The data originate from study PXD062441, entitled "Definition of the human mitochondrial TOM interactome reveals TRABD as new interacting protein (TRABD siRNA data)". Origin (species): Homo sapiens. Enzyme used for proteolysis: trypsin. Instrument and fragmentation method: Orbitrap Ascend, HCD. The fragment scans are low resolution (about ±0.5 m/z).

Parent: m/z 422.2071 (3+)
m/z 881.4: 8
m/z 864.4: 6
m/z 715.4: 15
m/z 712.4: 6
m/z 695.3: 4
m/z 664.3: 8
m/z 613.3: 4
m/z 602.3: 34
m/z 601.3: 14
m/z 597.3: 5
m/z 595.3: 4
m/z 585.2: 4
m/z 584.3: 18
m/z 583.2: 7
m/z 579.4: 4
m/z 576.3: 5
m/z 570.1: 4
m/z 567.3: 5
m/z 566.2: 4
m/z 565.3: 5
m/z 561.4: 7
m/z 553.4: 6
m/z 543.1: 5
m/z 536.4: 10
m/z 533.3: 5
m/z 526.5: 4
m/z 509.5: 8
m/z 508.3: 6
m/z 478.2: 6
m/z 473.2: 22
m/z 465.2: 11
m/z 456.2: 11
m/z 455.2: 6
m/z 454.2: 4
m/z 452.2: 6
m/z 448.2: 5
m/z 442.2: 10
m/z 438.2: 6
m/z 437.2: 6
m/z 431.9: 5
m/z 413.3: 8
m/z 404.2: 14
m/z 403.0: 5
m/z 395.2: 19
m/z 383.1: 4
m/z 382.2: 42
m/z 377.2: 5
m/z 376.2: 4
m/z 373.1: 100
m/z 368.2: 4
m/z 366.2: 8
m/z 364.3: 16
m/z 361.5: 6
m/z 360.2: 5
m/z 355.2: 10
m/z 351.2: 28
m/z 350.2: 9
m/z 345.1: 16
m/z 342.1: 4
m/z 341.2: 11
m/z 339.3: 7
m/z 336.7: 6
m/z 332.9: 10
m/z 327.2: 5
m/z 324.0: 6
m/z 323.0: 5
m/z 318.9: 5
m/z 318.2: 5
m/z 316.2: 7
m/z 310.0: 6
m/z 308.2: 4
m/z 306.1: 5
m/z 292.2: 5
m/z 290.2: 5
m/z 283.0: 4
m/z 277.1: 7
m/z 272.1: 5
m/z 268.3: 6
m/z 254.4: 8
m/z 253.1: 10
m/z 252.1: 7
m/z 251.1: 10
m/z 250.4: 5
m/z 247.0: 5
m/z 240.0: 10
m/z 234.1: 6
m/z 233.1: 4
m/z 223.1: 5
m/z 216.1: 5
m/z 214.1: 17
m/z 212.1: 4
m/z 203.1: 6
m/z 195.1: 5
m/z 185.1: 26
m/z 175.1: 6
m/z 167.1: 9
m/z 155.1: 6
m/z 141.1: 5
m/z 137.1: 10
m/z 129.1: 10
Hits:
- VLHDAQQQC[Carbamidomethyl]R[Label:13C(6)15N(4)], 0.99
Mods: carbamidomethylation on C9 and a heavy SILAC label on R10; Elemental formula: C44[13C]6H83N15[15N]4O17S; Share of listed intensity explained: 18%; Bonds covered: 7 of 9; Protein: 2-hydroxyacyl-CoA lyase 2 (ILVBL, A1L0T0)
Peak identities:
- 167.1: y(1)-H2O
- 185.1: y(1)
- 332.9: b(6)++
- 345.1: y(2)
- 350.2: b(3)
- 456.2: y(3)-NH3
- 465.2: b(4)
- 473.2: y(3)
- 536.4: b(5)
- 584.3: y(4)-NH3
- 585.2: y(4)-NH3 13C
- 601.3: y(4)
- 664.3: b(6)